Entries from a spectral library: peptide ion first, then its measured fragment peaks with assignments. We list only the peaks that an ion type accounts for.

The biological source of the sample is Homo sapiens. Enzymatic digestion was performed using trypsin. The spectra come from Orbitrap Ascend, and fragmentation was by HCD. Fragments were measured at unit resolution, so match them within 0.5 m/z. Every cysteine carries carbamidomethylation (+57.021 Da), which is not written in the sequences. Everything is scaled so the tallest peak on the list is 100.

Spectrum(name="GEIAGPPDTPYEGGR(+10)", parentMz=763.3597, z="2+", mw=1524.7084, ms2={
    159.09: (4.5, "a2"),
    185.05: (5.9, "y1"),
    187.03: (10.9, "b2"),
    242.13: (2.4, "y2"),
    299.14: (8.9, "y3"),
    300.13: (17.3, "b3"),
    343.15: (2.8, "a4"),
    371.17: (3.4, "b4"),
    400.18: (5.4, "a5"),
    497.35: (2.2, "a6"),
    501.17: (11.2, "y9++"),
    549.74: (100.0, "y10++"),
    578.26: (6.7, "y11++"),
    688.35: (29.4, "y6"),
    789.44: (36.0, "y7"),
    904.47: (12.9, "y8"),
    1001.47: (44.4, "y9"),
    1002.36: (2.3, "y9 M+1"),
    1098.53: (44.2, "y10"),
    1099.61: (1.9, "y10 M+1"),
    1137.55: (3.7, "y11-H2O"),
    1155.53: (59.9, "y11"),
    1156.57: (3.9, "y11 M+1"),
    1226.57: (20.3, "y12")
})
Probability correct: 0.99

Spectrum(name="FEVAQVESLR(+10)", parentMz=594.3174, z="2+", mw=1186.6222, ms2={
    185.06: (12.0, "y1"),
    249.12: (61.9, "a2"),
    277.07: (81.5, "b2"),
    385.26: (19.2, "y3"),
    514.30: (26.1, "y4"),
    585.30: (20.5, "prec-H2O++"),
    613.47: (36.1, "y5"),
    724.43: (70.0, "y6-NH3"),
    725.42: (9.7, "y6-NH3 M+1"),
    741.44: (52.6, "y6"),
    812.46: (100.0, "y7"),
    911.53: (85.6, "y8"),
    975.56: (9.5, "a9"),
    1023.54: (21.8, "y9-NH3"),
    1040.48: (70.2, "y9")
})
Probability correct: 0.99

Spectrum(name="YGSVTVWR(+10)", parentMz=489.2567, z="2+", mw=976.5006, ms2={
    159.07: (26.0, "W immonium"),
    167.05: (16.2, "y1-H2O"),
    185.05: (53.7, "y1"),
    221.03: (30.4, "b2"),
    308.14: (21.1, "b3"),
    353.24: (18.0, "y2-H2O"),
    371.20: (23.8, "y2"),
    389.21: (27.9, "b4-H2O"),
    470.21: (26.6, "y3"),
    480.46: (26.8, "prec-H2O++"),
    571.41: (71.3, "y4"),
    670.37: (27.3, "y5"),
    757.47: (64.4, "y6"),
    814.50: (100.0, "y7")
})
Probability correct: 0.99

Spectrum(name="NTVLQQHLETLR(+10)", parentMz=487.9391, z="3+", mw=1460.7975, ms2={
    185.13: (54.5, "y1"),
    198.10: (27.9, "b2-H2O"),
    399.34: (38.2, "y3"),
    528.30: (49.8, "y4"),
    574.36: (100.0, "y9++"),
    623.72: (60.2, "y10++"),
    641.42: (82.9, "y5"),
    778.46: (74.6, "y6"),
    804.42: (28.3, "b7-NH3"),
    906.57: (44.2, "y7")
})
Probability correct: 0.99

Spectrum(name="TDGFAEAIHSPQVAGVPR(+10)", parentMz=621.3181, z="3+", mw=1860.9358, ms2={
    185.03: (24.9, "y1"),
    274.03: (60.9, "b3"),
    403.21: (28.0, "b4-H2O or b8++"),
    492.07: (23.1, "b5"),
    509.48: (42.2, "y5"),
    529.62: (30.6, "y10++"),
    603.31: (30.0, "b6-H2O"),
    685.95: (32.1, "y13++"),
    721.35: (67.5, "y14++"),
    823.54: (64.9, "y16++"),
    833.61: (100.0, "y8"),
    834.51: (38.1, "y8 M+1"),
    920.56: (68.1, "y9"),
    1057.63: (92.4, "y10")
})
Probability correct: 0.99

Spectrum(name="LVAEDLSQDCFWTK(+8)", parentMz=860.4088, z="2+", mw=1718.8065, ms2={
    155.08: (8.5, "y1"),
    159.05: (6.6, "W immonium"),
    185.15: (79.1, "a2"),
    213.10: (40.2, "b2"),
    238.10: (5.5, "y2-H2O"),
    256.17: (18.9, "y2 or a3"),
    284.13: (14.2, "b3"),
    395.15: (9.9, "b4-H2O"),
    413.18: (6.9, "b4"),
    442.18: (21.4, "y3"),
    443.23: (6.9, "y3 M+1"),
    510.23: (8.6, "b5-H2O"),
    528.26: (14.8, "b5"),
    589.31: (14.3, "y4"),
    613.33: (5.8, "a6"),
    641.38: (5.6, "b6"),
    749.40: (31.0, "y5"),
    851.35: (8.3, "prec-H2O++"),
    864.40: (28.8, "y6"),
    975.46: (9.5, "y7-NH3"),
    992.42: (28.9, "y7"),
    1061.57: (6.9, "y8-H2O"),
    1079.50: (100.0, "y8"),
    1080.60: (22.8, "y8 M+1"),
    1192.53: (34.1, "y9"),
    1193.59: (7.8, "y9 M+1"),
    1307.63: (47.0, "y10"),
    1418.58: (9.6, "y11-H2O"),
    1436.60: (26.8, "y11"),
    1507.66: (67.6, "y12")
})
Probability correct: 0.99